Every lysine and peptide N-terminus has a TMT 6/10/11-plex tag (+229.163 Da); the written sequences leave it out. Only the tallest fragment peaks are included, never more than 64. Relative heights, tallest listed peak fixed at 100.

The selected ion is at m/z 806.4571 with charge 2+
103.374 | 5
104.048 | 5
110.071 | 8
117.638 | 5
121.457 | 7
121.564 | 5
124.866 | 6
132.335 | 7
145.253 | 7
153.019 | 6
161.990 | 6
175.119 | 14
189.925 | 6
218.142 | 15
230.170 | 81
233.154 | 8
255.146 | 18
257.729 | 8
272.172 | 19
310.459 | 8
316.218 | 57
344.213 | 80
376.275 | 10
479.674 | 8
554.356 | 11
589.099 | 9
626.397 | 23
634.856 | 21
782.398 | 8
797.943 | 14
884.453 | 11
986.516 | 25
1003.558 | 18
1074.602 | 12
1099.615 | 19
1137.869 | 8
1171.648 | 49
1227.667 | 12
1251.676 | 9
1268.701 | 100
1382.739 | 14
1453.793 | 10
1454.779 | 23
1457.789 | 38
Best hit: NPPAFTELQLPR
Conf.: 0.99
Modified residues: only the fixed ones; Formula: C71[13C]4H119N18[15N]O20; Theoretical neutral mass: 1610.8983 Da; Mass error: +0.8 ppm; Intensity explained: 66%; Cleavages seen: 8 of 11; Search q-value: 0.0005; Source protein: 2',5'-phosphodiesterase 12 (PDE12, A0A8C0P7E2); Location: 167-178; Protein's organism: Canis lupus; Precursor neutral mass: 1610.900 Da
Marked peaks: 1268.701 y11+ | 230.170 cleaved tag | 344.213 b1+ | 316.218 a1+ | 1171.648 y10+ | 986.516 b7+ | 626.397 y5+ | 634.856 y11++ | 272.172 y2+ | 1003.558 y8+ | 255.146 y2-NH3+ | 797.943 precursor-NH3++ | 175.119 y1+ | 1227.667 b9+ | 1074.602 y9+ | 1251.676 y11-NH3+

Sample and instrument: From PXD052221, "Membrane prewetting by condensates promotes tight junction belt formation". Source organism: Canis lupus familiaris. Cleavage enzyme: trypsin. The peptides were measured on Orbitrap Fusion Lumos.